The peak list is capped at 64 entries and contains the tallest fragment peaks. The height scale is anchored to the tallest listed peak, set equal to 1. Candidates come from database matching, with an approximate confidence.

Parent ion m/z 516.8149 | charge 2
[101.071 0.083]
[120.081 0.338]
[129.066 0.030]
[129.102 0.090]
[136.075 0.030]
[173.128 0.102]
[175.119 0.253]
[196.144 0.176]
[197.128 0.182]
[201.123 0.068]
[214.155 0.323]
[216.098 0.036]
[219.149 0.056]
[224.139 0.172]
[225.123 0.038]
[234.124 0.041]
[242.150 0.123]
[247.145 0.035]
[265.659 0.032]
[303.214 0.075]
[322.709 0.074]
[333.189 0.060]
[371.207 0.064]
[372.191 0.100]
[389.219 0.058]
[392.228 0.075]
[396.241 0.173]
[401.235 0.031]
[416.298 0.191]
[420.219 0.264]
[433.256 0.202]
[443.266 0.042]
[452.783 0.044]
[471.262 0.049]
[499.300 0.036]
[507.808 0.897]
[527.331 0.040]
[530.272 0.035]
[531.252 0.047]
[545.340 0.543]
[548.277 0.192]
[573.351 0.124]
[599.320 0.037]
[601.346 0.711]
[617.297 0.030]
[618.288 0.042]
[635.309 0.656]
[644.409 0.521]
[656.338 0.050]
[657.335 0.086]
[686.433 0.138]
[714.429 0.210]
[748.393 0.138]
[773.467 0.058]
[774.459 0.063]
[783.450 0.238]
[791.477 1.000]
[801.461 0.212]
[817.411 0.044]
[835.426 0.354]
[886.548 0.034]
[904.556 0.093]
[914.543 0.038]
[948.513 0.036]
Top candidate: QLFVELKR [99%]
Chemical formula: C48H81N13O12
Monoisotopic mass: 1031.6128 Da
Matched intensity: 53%
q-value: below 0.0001
Species: Akkermansia muciniphila
Measured neutral mass: 1031.615 Da
Order not shown by the fragments: none
Ions assigned:
101.07 → a1
120.08 → F immonium
175.12 → y1
214.16 → a2
219.15 → int(FV-CO)
224.14 → b2-H2O
225.12 → b2-NH3
242.15 → b2
247.15 → int(FV)
303.21 → y2
322.71 → y5(2+)
371.21 → b3-H2O
372.19 → b3-NH3
389.22 → b3
396.24 → y6(2+)
416.30 → y3
452.78 → y7(2+)
471.26 → b4-NH3
507.81 → prec-H2O(2+)
527.33 → y4-H2O
545.34 → y4
599.32 → b5-H2O
644.41 → y5
773.47 → y6-H2O
791.48 → y6
886.55 → y7-H2O
904.56 → y7
Apparently also in the isolation window: RIYPAISLSQSGTR [z=3] - y3 333.19, y4 420.22, b3 433.26, y5 548.28, b5 601.35, y6 635.31, b6 714.43, y7 748.39, b7 801.46, y8 835.43, b8 914.54, y9 948.51

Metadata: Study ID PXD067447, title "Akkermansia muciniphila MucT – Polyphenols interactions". The origin of the sample is Akkermansia muciniphila ATCC BAA-835. Sample details: strain: MucT (ATCC BAA-835); material: cells; medium: basal medium; treatment: vehicle control; time: 21 h. The protein sample was treated with trypsin for digestion. The instrument in this experiment was Orbitrap Exploris 480; ions were fragmented by HCD.